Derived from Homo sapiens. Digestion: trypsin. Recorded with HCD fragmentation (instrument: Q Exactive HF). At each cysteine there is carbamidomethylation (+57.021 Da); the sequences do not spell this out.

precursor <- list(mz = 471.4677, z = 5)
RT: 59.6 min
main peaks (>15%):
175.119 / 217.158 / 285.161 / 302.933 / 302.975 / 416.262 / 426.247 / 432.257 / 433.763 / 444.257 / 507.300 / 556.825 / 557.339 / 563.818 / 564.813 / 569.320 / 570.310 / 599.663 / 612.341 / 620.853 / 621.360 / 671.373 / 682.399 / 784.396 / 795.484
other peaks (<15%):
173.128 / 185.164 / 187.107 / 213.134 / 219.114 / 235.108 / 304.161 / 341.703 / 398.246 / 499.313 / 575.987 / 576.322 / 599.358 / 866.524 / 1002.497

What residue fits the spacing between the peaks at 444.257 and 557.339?
The step is 113.082; leucine or isoleucine (L/I) has residue mass 113.084 and matches it.

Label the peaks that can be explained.
175.12 y1 | 304.16 y2 | 432.26 y3 | 569.32 y4 | 285.16 y4(2+) | 682.40 y5 | 341.70 y5(2+) | 795.48 y6 | 398.25 y6(2+) | 866.52 y7 | 433.76 y7(2+) | 507.30 y8(2+) | 564.81 y9(2+) | 671.37 y11(2+) | 575.99 y14(3+) | 599.66 y15(3+) | 444.26 b4 | 557.34 b5 | 563.82 b10(2+) | 426.25 b4-H2O | 416.26 a4 | 219.11 int. FA | 576.32 y14(3+) isotope

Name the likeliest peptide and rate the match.
RVTSIADRLNVDFALIHKER (prob. 99%)

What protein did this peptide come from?
Ribose-phosphate pyrophosphokinase 1 (PRPS1, P60891), residues 177 to 196.

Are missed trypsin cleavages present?
It contains 3, located after R1, R8 and K18.